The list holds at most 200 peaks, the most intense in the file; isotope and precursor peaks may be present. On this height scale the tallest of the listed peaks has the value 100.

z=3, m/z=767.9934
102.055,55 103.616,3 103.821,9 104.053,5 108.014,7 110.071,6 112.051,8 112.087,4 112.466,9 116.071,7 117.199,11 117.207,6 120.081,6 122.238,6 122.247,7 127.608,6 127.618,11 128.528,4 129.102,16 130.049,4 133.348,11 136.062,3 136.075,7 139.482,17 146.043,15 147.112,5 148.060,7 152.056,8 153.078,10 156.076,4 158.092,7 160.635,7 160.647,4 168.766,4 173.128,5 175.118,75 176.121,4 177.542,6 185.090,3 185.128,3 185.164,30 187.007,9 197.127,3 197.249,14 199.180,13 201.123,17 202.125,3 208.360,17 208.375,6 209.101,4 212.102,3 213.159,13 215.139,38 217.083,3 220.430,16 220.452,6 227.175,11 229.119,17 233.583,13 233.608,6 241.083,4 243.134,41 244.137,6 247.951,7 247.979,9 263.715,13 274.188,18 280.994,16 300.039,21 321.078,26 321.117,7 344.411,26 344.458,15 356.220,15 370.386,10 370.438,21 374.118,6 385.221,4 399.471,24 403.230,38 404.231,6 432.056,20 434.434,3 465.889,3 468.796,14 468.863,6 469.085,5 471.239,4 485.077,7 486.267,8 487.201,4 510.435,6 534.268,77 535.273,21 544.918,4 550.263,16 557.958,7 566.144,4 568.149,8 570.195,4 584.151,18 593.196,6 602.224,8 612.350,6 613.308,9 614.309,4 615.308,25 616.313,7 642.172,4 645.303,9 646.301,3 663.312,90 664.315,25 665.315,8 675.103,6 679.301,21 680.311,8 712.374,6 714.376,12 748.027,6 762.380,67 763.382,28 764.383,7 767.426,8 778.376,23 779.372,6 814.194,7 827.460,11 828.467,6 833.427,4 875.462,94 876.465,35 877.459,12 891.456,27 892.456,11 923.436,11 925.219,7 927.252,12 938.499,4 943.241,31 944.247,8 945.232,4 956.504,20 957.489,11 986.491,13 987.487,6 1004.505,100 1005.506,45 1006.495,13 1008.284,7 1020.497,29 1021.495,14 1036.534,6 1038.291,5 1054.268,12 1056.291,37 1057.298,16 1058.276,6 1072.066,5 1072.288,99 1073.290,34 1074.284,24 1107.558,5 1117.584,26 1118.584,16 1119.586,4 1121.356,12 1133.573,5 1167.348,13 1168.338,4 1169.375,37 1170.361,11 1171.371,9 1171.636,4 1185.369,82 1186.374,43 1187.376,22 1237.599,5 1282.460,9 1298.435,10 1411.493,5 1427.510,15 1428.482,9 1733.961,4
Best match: C[+119.0041]DM[+15.9949]VDDEELLELVEMEVR
P(correct): 0.85
Calculated monoisotopic mass: 2300.9521 Da
Precursor error: +2.7 ppm
Bond coverage: 14 of 17
Precursor neutral mass: 2300.958 Da
Order not shown by the fragments: C1-M3
What each peak is:
102.055 immonium E
104.053 immonium M
112.087 immonium R-NH3
158.092 y1-NH3
175.118 y1
176.121 y1 isotope
185.164 LV-CO internal
199.180 LL-CO internal
201.123 VE-CO internal
202.125 VE-CO internal isotope
213.159 LV internal
215.139 EL-CO internal
227.175 LL internal
229.119 VE internal
243.134 EL internal
244.137 EL internal isotope
274.188 y2
374.118 DEE internal
385.221 y3-H2O
403.230 y3
404.231 y3 isotope
485.077 b3
487.201 DEEL internal
534.268 y4
535.273 y4 isotope
566.144 b4-H2O
584.151 b4
645.303 y5-H2O
646.301 y5-H2O isotope
663.312 y5
664.315 y5 isotope
665.315 y5 2nd isotope
762.380 y6
763.382 y6 isotope
764.383 y6 2nd isotope
814.194 b6
875.462 y7
876.465 y7 isotope
925.219 b7-H2O
943.241 b7
944.247 b7 isotope
986.491 y8-H2O
987.487 y8-H2O isotope
1004.505 y8
1005.506 y8 isotope
1008.284 b8-CH4SO
1054.268 b8-H2O
1072.288 b8
1073.290 b8 isotope
1074.284 b8 2nd isotope
1117.584 y9
1118.584 y9 isotope
1119.586 y9 2nd isotope
1167.348 b9-H2O
1185.369 b9
1186.374 b9 isotope
1187.376 b9 2nd isotope
1298.435 b10
1427.510 b11

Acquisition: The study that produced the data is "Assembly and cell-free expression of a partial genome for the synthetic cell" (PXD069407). Experimental condition: material: cell-free expression reaction (PURE system); time: 16 h at 37 °C; extract: tryptic digest. Digested with trypsin. Measurements were performed with Q Exactive as the instrument.